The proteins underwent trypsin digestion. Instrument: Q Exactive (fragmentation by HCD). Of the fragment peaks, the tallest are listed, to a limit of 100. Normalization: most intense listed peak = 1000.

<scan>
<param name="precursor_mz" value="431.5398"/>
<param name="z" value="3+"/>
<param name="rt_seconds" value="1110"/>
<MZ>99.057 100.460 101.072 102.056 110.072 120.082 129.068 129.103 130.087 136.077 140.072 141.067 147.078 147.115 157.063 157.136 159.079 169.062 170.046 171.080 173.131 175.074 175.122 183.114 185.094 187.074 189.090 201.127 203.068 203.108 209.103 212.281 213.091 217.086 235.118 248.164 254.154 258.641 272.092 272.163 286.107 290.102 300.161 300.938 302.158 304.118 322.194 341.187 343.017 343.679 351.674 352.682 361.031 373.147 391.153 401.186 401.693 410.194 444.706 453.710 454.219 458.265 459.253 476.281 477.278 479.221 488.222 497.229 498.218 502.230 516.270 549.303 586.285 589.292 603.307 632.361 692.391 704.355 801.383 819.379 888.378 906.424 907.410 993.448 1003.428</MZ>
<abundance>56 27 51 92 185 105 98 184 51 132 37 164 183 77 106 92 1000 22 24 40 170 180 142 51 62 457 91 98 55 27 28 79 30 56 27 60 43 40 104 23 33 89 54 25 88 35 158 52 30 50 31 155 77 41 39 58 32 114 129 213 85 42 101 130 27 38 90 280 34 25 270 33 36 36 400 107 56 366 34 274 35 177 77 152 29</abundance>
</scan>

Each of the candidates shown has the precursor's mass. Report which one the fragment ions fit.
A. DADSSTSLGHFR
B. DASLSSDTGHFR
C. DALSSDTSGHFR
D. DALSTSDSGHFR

It's C: DALSSDTSGHFR.

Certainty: 99%
Peak identities: 110.072: immonium H, 120.082: immonium F, 147.078: SS-CO internal, 157.063: SS-H2O internal, 159.079: a2, 169.062: b2-H2O, 171.080: TS-H2O internal, 173.131: LS-CO internal, 175.074: SS internal, 175.122: y1, 183.114: LS-H2O internal, 187.074: b2, 189.090: TS internal, 201.127: LS internal, 203.068: SD internal, 217.086: DT internal, 258.641: y4 2+, 272.092: SSD-H2O internal, 272.163: a3, 286.107: SDT-H2O internal, 290.102: SSD internal, 300.161: b3, 302.158: y5 2+, 304.118: SDT internal, 322.194: y2, 343.679: y6-H2O 2+, 352.682: y6 2+, 391.153: SSDT internal, 401.186: y7-H2O 2+, 410.194: y7 2+, 444.706: y8-H2O 2+, 453.710: y8 2+, 459.253: y3, 488.222: y9-H2O 2+, 497.229: y9 2+, 516.270: y4, 586.285: y5-NH3, 589.292: y11 2+, 603.307: y5, 704.355: y6, 801.383: y7-H2O, 819.379: y7, 906.424: y8, 993.448: y9